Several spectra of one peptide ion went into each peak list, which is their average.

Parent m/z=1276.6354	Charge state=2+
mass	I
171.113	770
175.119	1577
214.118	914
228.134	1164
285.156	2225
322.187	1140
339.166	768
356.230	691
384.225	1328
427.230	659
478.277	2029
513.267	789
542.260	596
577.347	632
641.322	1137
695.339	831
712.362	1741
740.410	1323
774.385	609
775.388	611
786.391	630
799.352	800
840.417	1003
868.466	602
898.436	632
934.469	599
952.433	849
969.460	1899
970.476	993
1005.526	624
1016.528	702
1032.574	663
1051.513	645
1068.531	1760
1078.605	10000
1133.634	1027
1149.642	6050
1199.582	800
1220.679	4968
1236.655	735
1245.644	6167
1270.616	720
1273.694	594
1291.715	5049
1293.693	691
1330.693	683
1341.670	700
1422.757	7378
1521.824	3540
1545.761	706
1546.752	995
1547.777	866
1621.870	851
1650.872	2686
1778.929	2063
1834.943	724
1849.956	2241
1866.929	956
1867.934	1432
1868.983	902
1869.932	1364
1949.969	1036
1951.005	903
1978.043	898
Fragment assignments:
- 175.12: y1
- 322.19: y2
- 478.28: y4
- 577.35: y5
- 740.41: y6
- 868.47: y7
- 1078.61: y9
- 1149.64: y10
- 1220.68: y11
- 1291.72: y12
- 1422.76: y13
- 1521.82: y14
- 1650.87: y15
- 1778.93: y16
- 1849.96: y17
- 214.12: internal AAA
Possible peptides: {"C[Carbamidomethyl]VSVEQAQEVMAAAPLQYVGVFR": 0.98}
Modifications: carbamidomethylation on C1
Explained intensity: 51%

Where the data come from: Organism(s): Escherichia coli. Fragmented using HCD.